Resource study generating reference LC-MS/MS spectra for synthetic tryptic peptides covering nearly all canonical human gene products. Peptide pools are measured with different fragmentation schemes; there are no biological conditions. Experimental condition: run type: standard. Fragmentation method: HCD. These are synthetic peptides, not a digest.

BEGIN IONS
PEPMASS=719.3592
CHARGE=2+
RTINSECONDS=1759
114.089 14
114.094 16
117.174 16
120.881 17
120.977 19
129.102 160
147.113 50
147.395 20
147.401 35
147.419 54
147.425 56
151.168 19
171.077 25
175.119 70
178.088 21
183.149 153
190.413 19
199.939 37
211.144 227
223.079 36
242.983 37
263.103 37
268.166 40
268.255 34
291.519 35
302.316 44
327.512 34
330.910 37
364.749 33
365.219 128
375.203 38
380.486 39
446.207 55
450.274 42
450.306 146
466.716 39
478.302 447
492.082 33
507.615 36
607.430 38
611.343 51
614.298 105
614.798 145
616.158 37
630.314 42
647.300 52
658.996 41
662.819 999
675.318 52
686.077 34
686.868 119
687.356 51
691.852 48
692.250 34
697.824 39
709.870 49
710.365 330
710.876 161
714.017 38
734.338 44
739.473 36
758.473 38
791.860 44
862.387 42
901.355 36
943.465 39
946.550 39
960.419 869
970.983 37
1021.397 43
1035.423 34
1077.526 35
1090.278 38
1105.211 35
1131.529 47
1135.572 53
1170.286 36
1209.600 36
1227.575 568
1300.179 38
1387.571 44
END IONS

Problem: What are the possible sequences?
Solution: LPPGIPESPSC[+57.0215]QR
Confidence in the match: 0.99

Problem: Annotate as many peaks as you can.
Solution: 175.119 (y_1), 183.149 (a_2), 211.144 (b_2), 268.166 (PGI internal), 365.219 (b_4), 450.306 (a_5), 478.302 (b_5), 614.298 (y_11++), 614.798 (y_11++ M+1), 647.300 (y_5), 662.819 (y_12++), 710.365 (prec-H2O++), 960.419 (y_8), 1227.575 (y_11)

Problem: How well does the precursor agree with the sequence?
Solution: Computed m/z 719.3614, giving -3.0 ppm error.